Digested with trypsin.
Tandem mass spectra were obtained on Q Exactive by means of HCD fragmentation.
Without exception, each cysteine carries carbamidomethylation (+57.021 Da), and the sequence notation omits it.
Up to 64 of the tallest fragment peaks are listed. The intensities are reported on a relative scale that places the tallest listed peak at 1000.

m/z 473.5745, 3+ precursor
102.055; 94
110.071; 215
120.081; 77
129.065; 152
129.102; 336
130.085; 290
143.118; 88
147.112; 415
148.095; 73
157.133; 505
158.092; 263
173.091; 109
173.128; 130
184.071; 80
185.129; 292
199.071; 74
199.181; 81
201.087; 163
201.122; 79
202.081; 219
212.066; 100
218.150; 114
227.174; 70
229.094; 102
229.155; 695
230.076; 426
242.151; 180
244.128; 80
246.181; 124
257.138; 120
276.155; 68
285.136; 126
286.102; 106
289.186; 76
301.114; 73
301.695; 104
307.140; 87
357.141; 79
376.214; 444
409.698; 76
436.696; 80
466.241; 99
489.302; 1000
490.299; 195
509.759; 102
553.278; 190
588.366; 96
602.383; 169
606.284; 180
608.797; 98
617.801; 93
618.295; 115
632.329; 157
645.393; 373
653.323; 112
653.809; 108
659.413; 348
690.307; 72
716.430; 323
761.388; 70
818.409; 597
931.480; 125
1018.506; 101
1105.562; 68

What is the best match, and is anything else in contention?
LAESSIGEAREEK (confidence 0.99)

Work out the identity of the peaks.
818.409 is y7, 157.133 is a2, 147.112 is y1, 129.102 is y1-H2O, 185.129 is b2, 130.085 is y1-NH3, 553.278 is y10++, 632.329 is y5, 931.480 is y8, 653.323 is y12++, 509.759 is y9++, 1018.506 is y9, 466.241 is y8++, 608.797 is y11-H2O++, 102.055 is immonium E, 617.801 is y11++, 409.698 is y7++, 761.388 is y6, 276.155 is y2, 1105.562 is y10